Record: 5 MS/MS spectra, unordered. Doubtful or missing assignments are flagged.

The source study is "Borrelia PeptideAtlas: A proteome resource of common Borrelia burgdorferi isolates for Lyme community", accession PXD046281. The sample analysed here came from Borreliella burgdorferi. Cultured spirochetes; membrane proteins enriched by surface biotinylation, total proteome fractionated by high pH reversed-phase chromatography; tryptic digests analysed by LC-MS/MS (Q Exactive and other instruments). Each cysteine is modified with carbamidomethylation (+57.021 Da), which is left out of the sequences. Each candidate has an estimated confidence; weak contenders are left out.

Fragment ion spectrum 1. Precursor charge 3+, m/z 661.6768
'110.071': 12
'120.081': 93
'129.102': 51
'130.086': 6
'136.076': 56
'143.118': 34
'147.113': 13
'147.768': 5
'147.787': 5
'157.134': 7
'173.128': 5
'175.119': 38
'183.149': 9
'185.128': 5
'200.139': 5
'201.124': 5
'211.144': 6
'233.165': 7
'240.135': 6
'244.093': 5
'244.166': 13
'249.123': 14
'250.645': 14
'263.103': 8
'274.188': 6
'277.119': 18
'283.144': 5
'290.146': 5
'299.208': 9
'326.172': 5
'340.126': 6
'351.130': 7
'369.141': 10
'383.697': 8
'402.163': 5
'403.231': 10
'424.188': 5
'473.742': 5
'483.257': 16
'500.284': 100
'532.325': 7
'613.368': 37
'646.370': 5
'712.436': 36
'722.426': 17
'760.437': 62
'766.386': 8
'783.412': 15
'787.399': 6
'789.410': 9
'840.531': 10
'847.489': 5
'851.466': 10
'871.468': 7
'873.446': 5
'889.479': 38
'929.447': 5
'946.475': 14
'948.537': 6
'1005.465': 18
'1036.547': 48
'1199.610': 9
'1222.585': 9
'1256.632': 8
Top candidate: none found

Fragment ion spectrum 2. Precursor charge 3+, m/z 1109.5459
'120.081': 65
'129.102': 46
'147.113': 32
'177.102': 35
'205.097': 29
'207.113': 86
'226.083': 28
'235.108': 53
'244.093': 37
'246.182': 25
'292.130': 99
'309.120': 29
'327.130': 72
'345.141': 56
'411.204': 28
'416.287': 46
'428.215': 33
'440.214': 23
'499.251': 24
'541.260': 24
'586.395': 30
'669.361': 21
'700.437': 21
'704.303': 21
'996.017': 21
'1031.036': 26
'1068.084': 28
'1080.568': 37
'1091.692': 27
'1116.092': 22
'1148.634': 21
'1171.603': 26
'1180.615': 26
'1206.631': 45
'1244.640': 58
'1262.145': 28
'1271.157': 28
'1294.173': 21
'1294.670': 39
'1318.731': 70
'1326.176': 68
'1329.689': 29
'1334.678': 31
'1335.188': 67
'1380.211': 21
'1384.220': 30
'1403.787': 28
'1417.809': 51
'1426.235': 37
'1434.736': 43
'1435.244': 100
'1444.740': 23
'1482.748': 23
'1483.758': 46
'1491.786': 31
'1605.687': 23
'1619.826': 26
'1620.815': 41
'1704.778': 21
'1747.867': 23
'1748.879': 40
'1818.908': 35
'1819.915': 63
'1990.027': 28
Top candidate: SFGFETAVEQAVAAVAGAHFEAN[+0.9840]SAYNGIGLVK
Certainty: moderate, 70%
Also possible: SFGFETAVEQAVAAVAGAHFEANSAYN[+0.9840]GIGLVK, very weak, 30%
Localization is not certain.
Matched peaks under the best match:
'120.081': 65 (imm. F)
'129.102': 46 (y1-H2O)
'147.113': 32 (y1)
'177.102': 35 (unknown)
'205.097': 29 (unknown)
'207.113': 86 (a2)
'226.083': 28 (unknown)
'235.108': 53 (b2)
'244.093': 37 (unknown)
'246.182': 25 (y2)
'292.130': 99 (b3)
'309.120': 29 (unknown)
'327.130': 72 (unknown)
'345.141': 56 (internal-AN[+0.9840]SA)
'411.204': 28 (unknown)
'416.287': 46 (y4)
'428.215': 33 (internal-AVEQ)
'440.214': 23 (unknown)
'499.251': 24 (unknown)
'541.260': 24 (unknown)
'586.395': 30 (y6)
'669.361': 21 (unknown)
'700.437': 21 (y7)
'704.303': 21 (unknown)
'996.017': 21 (unknown)
'1031.036': 26 (y21++)
'1068.084': 28 (unknown)
'1080.568': 37 (y22++)
'1091.692': 27 (unknown)
'1116.092': 22 (y23++)
'1148.634': 21 (unknown)
'1171.603': 26 (y24-NH3++)
'1180.615': 26 (unknown)
'1206.631': 45 (unknown)
'1244.640': 58 (y25++)
'1262.145': 28 (unknown)
'1271.157': 28 (unknown)
'1294.173': 21 (y26++)
'1294.670': 39 (y26++ iso1)
'1318.731': 70 (unknown)
'1326.176': 68 (unknown)
'1329.689': 29 (y27++)
'1334.678': 31 (unknown)
'1335.188': 67 (unknown)
'1380.211': 21 (y28++)
'1384.220': 30 (unknown)
'1403.787': 28 (unknown)
'1417.809': 51 (unknown)
'1426.235': 37 (unknown)
'1434.736': 43 (unknown)
'1435.244': 100 (unknown)
'1444.740': 23 (y29++)
'1482.748': 23 (unknown)
'1483.758': 46 (y14)
'1491.786': 31 (unknown)
'1605.687': 23 (unknown)
'1619.826': 26 (unknown)
'1620.815': 41 (y15)
'1704.778': 21 (unknown)
'1747.867': 23 (unknown)
'1748.879': 40 (y17)
'1818.908': 35 (unknown)
'1819.915': 63 (y18)
'1990.027': 28 (y20)

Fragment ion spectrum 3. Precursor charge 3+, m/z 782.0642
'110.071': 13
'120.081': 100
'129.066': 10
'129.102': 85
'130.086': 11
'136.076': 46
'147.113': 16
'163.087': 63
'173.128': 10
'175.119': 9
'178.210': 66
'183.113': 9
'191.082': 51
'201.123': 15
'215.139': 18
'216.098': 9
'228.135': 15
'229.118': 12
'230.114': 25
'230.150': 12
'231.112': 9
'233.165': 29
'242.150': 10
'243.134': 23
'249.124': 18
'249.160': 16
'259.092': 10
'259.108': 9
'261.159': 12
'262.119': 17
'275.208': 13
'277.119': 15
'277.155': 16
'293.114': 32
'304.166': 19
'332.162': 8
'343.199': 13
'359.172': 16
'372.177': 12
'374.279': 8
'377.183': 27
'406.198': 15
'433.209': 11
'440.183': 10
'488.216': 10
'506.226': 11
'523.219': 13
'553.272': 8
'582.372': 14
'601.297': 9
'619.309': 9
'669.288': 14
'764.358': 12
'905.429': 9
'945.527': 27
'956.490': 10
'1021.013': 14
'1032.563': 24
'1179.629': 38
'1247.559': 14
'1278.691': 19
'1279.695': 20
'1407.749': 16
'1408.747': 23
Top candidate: [+42.0106]-FLEEFN[+0.9840]LEVFSPEHHAVKK selected as M+1
Certainty: strong, 95%
Intensity explained: 37%
Matched peaks:
'110.071': 13 (imm. H)
'120.081': 100 (imm. F)
'129.066': 10 (unknown)
'129.102': 85 (y1-H2O)
'130.086': 11 (y1-NH3)
'136.076': 46 (unknown)
'147.113': 16 (y1)
'163.087': 63 (unknown)
'173.128': 10 (unknown)
'175.119': 9 (unknown)
'178.210': 66 (unknown)
'183.113': 9 (unknown)
'191.082': 51 (unknown)
'201.123': 15 (unknown)
'215.139': 18 (unknown)
'216.098': 9 (unknown)
'228.135': 15 (unknown)
'229.118': 12 (unknown)
'230.114': 25 (unknown)
'230.150': 12 (unknown)
'231.112': 9 (unknown)
'233.165': 29 (unknown)
'242.150': 10 (unknown)
'243.134': 23 (unknown)
'249.124': 18 (unknown)
'249.160': 16 (unknown)
'259.092': 10 (unknown)
'259.108': 9 (unknown)
'261.159': 12 (unknown)
'262.119': 17 (unknown)
'275.208': 13 (y2)
'277.119': 15 (unknown)
'277.155': 16 (unknown)
'293.114': 32 (unknown)
'304.166': 19 (unknown)
'332.162': 8 (internal-FSP)
'343.199': 13 (unknown)
'359.172': 16 (unknown)
'372.177': 12 (internal-LEE)
'374.279': 8 (y3)
'377.183': 27 (unknown)
'406.198': 15 (unknown)
'433.209': 11 (unknown)
'440.183': 10 (unknown)
'488.216': 10 (unknown)
'506.226': 11 (unknown)
'523.219': 13 (unknown)
'553.272': 8 (unknown)
'582.372': 14 (y5)
'601.297': 9 (unknown)
'619.309': 9 (unknown)
'669.288': 14 (unknown)
'764.358': 12 (unknown)
'905.429': 9 (unknown)
'945.527': 27 (y8)
'956.490': 10 (y16++)
'1021.013': 14 (y17++)
'1032.563': 24 (y9)
'1179.629': 38 (y10)
'1247.559': 14 (unknown)
'1278.691': 19 (y11)
'1279.695': 20 (y11 iso1)
'1407.749': 16 (y12)
'1408.747': 23 (y12 iso1)

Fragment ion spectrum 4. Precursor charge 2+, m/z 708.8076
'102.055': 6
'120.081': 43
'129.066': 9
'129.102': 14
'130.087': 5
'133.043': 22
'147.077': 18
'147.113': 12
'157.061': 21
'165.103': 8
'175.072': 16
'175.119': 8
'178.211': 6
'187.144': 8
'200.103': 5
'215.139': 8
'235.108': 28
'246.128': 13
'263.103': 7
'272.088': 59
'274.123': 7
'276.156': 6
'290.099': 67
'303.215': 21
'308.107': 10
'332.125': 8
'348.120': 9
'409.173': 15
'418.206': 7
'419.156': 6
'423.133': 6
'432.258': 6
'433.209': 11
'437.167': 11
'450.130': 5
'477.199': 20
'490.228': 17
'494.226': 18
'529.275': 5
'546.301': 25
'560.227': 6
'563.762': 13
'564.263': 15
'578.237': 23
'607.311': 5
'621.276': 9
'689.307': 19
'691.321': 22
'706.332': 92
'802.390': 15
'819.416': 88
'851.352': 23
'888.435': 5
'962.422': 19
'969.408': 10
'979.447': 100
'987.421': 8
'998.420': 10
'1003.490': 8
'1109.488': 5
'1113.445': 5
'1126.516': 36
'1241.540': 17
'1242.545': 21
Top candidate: SSDFCLCNERK selected as M+1
Certainty: very strong, 99%
Intensity explained: 78%
Matched peaks:
'102.055': 6 (imm. E)
'120.081': 43 (imm. F)
'129.066': 9 (unknown)
'129.102': 14 (y1-H2O)
'130.087': 5 (y1-NH3)
'133.043': 22 (imm. C(cam))
'147.077': 18 (a2)
'147.113': 12 (y1)
'157.061': 21 (b2-H2O)
'165.103': 8 (unknown)
'175.072': 16 (b2)
'175.119': 8 (unknown)
'178.211': 6 (unknown)
'187.144': 8 (unknown)
'200.103': 5 (unknown)
'215.139': 8 (unknown)
'235.108': 28 (internal-DF-CO)
'246.128': 13 (internal-CL-CO)
'263.103': 7 (internal-DF)
'272.088': 59 (b3-H2O)
'274.123': 7 (internal-CL)
'276.156': 6 (unknown)
'290.099': 67 (b3)
'303.215': 21 (y2)
'308.107': 10 (internal-FC)
'332.125': 8 (unknown)
'348.120': 9 (unknown)
'409.173': 15 (a4)
'418.206': 7 (unknown)
'419.156': 6 (b4-H2O)
'423.133': 6 (internal-DFC)
'432.258': 6 (y3)
'433.209': 11 (unknown)
'437.167': 11 (b4)
'450.130': 5 (unknown)
'477.199': 20 (unknown)
'490.228': 17 (y7++)
'494.226': 18 (unknown)
'529.275': 5 (y4-NH3)
'546.301': 25 (y4)
'560.227': 6 (internal-CNER)
'563.762': 13 (y8++)
'564.263': 15 (y8++ iso1)
'578.237': 23 (unknown)
'607.311': 5 (unknown)
'621.276': 9 (y9++)
'689.307': 19 (y5-NH3)
'691.321': 22 (unknown)
'706.332': 92 (y5)
'802.390': 15 (y6-NH3)
'819.416': 88 (y6)
'851.352': 23 (unknown)
'888.435': 5 (unknown)
'962.422': 19 (y7-NH3)
'969.408': 10 (unknown)
'979.447': 100 (y7)
'987.421': 8 (unknown)
'998.420': 10 (unknown)
'1003.490': 8 (unknown)
'1109.488': 5 (y8-NH3)
'1113.445': 5 (unknown)
'1126.516': 36 (y8)
'1241.540': 17 (y9)
'1242.545': 21 (y9 iso1)

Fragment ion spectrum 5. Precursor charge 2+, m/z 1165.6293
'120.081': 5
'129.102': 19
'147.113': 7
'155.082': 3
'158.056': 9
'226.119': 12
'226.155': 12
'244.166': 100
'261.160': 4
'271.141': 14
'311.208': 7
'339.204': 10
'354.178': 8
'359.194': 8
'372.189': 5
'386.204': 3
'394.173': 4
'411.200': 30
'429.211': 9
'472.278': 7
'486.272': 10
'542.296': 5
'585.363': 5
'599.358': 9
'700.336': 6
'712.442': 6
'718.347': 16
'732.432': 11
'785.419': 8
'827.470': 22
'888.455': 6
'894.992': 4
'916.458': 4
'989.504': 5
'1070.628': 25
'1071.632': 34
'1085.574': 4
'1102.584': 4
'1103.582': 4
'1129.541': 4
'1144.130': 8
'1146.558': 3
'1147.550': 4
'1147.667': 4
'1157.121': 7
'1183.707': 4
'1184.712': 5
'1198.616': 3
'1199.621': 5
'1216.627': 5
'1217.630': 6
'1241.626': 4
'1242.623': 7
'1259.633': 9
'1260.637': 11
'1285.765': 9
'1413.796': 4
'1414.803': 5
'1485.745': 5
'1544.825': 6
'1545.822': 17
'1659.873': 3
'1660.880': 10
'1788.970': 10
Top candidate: [+42.0106]-N[+0.9840]LTGIKDMETLPGAIFIIDPK selected as M+1
Certainty: very strong, 99%
Intensity explained: 73%
Matched peaks:
'120.081': 5 (imm. F)
'129.102': 19 (y1-H2O)
'147.113': 7 (y1)
'155.082': 3 (internal-PG)
'158.056': 9 (unknown)
'226.119': 12 (internal-PGA)
'226.155': 12 (y2-H2O)
'244.166': 100 (y2)
'261.160': 4 (internal-IF)
'271.141': 14 (unknown)
'311.208': 7 (unknown)
'339.204': 10 (internal-LPGA)
'354.178': 8 (b3-H2O)
'359.194': 8 (y3)
'372.189': 5 (b3)
'386.204': 3 (unknown)
'394.173': 4 (unknown)
'411.200': 30 (b4-H2O)
'429.211': 9 (b4)
'472.278': 7 (y4)
'486.272': 10 (internal-PGAIF)
'542.296': 5 (b5)
'585.363': 5 (y5)
'599.358': 9 (internal-PGAIFI)
'700.336': 6 (unknown)
'712.442': 6 (unknown)
'718.347': 16 (unknown)
'732.432': 11 (y6)
'785.419': 8 (b7)
'827.470': 22 (unknown)
'888.455': 6 (a8)
'894.992': 4 (unknown)
'916.458': 4 (b8)
'989.504': 5 (unknown)
'1070.628': 25 (y10)
'1071.632': 34 (y10 iso1)
'1085.574': 4 (unknown)
'1102.584': 4 (unknown)
'1103.582': 4 (unknown)
'1129.541': 4 (b10-NH3)
'1144.130': 8 (unknown)
'1146.558': 3 (b10)
'1147.550': 4 (b10 iso1)
'1147.667': 4 (unknown)
'1157.121': 7 (unknown)
'1183.707': 4 (y11)
'1184.712': 5 (y11 iso1)
'1198.616': 3 (unknown)
'1199.621': 5 (unknown)
'1216.627': 5 (unknown)
'1217.630': 6 (unknown)
'1241.626': 4 (b11-H2O)
'1242.623': 7 (b11-NH3)
'1259.633': 9 (b11)
'1260.637': 11 (b11 iso1)
'1285.765': 9 (unknown)
'1413.796': 4 (y13)
'1414.803': 5 (y13 iso1)
'1485.745': 5 (unknown)
'1544.825': 6 (y14)
'1545.822': 17 (y14 iso1)
'1659.873': 3 (y15)
'1660.880': 10 (y15 iso1)
'1788.970': 10 (unknown)